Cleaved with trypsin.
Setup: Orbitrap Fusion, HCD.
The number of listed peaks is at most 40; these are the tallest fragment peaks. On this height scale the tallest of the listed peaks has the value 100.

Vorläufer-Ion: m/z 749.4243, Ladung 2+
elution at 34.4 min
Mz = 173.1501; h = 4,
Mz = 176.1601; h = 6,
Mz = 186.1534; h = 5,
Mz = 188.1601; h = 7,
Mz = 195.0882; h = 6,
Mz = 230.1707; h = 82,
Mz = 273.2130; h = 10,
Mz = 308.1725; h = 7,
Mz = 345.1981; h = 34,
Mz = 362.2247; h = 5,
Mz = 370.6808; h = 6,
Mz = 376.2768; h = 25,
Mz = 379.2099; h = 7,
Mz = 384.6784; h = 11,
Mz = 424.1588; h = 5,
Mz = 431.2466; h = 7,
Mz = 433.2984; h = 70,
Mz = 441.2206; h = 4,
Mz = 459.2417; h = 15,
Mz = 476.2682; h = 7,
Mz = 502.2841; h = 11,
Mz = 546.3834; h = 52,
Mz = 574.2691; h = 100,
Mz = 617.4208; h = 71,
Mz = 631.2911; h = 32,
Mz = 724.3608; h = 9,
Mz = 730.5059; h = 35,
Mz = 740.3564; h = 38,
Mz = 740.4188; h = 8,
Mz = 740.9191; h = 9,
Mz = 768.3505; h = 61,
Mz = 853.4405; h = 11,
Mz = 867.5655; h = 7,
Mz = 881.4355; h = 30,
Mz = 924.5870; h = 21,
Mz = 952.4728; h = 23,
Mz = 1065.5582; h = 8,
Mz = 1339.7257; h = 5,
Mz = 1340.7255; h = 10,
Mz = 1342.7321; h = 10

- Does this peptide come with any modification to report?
  Yes, the peptide is modified: a TMT 6/10/11-plex tag on the N-terminus and a TMT 6/10/11-plex tag on K10.

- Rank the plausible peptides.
  [TMT6plex]-DNDGHLALGK[TMT6plex] - very high

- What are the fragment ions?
  y1 376.2768 | y2 433.2984 | y3 546.3834 | y4 617.4208 | y5 730.5059 | y6 867.5655 | y7 924.5870 | b1 345.1981 | b2 459.2417 | b3 574.2691 | b4 631.2911 | b5 768.3505 | b5++ 384.6784 | b6 881.4355 | b6++ 441.2206 | b7 952.4728 | b8 1065.5582 | a2 431.2466 | a5 740.3564 | a6 853.4405 | p-H2O++ 740.4188 | p-NH3++ 740.9191 | internal GH 195.0882 | internal GHL 308.1725 | internal GHLA 379.2099 | internal NDGH 424.1588 | tag ion 230.1707

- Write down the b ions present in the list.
  b1, b2, b3, b4, b5, b6, b7 and b8.

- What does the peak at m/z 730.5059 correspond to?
  The m/z 730.5059 peak is y5, meaning the last 5 residues (LALGK), charge 1+.

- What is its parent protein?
  Glutathione S-transferase S1 (GstS1, P41043), residues 185 to 194.

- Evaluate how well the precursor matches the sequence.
  Calculated m/z: 749.4249; error: -0.8 ppm.